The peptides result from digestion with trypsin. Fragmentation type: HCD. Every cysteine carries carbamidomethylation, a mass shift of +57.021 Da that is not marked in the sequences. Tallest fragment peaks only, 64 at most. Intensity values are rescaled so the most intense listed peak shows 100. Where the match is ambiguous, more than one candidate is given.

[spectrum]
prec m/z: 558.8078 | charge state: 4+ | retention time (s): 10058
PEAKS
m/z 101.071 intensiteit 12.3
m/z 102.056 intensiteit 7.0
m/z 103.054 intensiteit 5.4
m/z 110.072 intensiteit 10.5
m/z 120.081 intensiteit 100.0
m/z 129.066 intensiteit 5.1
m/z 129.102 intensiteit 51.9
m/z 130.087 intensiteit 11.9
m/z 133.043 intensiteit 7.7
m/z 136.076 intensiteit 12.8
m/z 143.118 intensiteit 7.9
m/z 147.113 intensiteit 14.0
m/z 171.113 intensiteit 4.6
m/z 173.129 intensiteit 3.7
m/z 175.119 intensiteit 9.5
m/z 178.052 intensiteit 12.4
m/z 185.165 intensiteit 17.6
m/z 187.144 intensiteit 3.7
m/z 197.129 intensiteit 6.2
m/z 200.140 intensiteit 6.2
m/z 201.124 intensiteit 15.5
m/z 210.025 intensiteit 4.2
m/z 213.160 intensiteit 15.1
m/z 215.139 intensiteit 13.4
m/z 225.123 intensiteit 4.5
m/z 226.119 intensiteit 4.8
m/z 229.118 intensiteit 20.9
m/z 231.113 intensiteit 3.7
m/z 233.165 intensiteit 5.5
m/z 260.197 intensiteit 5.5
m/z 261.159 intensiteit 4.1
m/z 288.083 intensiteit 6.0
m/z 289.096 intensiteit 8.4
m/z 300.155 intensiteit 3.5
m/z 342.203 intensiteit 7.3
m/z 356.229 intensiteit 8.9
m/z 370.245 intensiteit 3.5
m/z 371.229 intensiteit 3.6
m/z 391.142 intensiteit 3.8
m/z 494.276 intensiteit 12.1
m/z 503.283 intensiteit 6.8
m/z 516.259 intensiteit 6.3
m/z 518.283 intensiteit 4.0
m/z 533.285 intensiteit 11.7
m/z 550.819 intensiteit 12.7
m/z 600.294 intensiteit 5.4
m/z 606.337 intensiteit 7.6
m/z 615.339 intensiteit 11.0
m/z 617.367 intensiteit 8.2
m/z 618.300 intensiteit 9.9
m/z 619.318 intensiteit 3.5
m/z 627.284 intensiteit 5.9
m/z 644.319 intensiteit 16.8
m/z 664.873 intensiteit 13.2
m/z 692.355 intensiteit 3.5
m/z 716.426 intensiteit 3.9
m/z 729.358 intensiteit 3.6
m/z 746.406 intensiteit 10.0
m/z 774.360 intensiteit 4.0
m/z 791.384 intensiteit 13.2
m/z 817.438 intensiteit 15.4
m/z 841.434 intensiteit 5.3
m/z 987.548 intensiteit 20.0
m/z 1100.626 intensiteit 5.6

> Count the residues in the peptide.
Its length is 19 residues.

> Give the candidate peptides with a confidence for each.
KNICQFLVEIGLAKDDQLK (confidence 0.99)

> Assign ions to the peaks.
120.081 is immonium F; 129.102 is y1-H2O; 229.118 is int VE; 987.548 is y9; 185.165 is int LV-CO; 644.319 is b5; 201.124 is int VE-CO; 817.438 is y7; 213.160 is int LV; 147.113 is y1; 664.873 is y12++; 791.384 is b6; 550.819 is y10++; 101.071 is immonium Q; 494.276 is y9++; 130.087 is y1-NH3; 615.339 is y11++; 746.406 is y6; 356.229 is b3; 289.096 is int CQ; 143.118 is int IG-CO; 133.043 is immonium C(cam); 606.337 is y11-H2O++; 342.203 is int LVE; 102.056 is immonium E; 503.283 is y4; 516.259 is b4; 200.140 is int AK; 627.284 is b5-NH3; 1100.626 is y10; 233.165 is int FL-CO; 260.197 is y2; 600.294 is y5-H2O; 226.119 is b2-NH3; 171.113 is int IG; 261.159 is int FL; 774.360 is b6-NH3; 371.229 is y3-NH3; 370.245 is y3-H2O; 300.155 is int EIG

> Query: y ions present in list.
y1, y2, y4, y6, y7, y9, y10, y11 and y12.